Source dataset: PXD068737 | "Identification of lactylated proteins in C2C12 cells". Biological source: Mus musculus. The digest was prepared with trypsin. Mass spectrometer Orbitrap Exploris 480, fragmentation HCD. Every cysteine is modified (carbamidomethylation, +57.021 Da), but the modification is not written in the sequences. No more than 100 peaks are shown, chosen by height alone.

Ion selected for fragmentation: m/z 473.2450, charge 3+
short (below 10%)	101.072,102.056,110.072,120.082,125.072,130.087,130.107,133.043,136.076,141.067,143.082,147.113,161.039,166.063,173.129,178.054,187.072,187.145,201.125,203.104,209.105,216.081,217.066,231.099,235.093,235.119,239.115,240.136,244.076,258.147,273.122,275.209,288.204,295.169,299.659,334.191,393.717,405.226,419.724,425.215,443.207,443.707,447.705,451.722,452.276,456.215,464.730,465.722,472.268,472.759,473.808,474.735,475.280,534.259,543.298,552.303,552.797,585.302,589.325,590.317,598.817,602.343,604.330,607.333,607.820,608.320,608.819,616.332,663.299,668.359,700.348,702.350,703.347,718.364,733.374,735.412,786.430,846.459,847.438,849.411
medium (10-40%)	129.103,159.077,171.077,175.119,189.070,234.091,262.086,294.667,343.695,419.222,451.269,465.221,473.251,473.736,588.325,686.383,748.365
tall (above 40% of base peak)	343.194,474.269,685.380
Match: DAQEKLEQ[+0.9840]AEKK
Confidence in the match: 90%
Monoisotopic mass: 1416.7096 Da | Precursor error: +2.5 ppm | Matched intensity: 13% | Cleavages seen: 7 of 11 | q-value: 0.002 | Protein's organism: Mus musculus
Assigned peaks:
101.072 immonium Q
102.056 immonium E
129.103 y1-H2O
130.087 y1-NH3
130.107 y1-H2O isotope
147.113 y1
159.077 a2
187.072 b2
275.209 y2
543.298 y9-H2O^2
552.303 y9^2
604.330 y5
607.333 y10-H2O^2
607.820 y10-NH3^2
608.320 y10-NH3^2 isotope
608.819 y10-NH3^2 2nd isotope
616.332 y10^2
733.374 y6
846.459 y7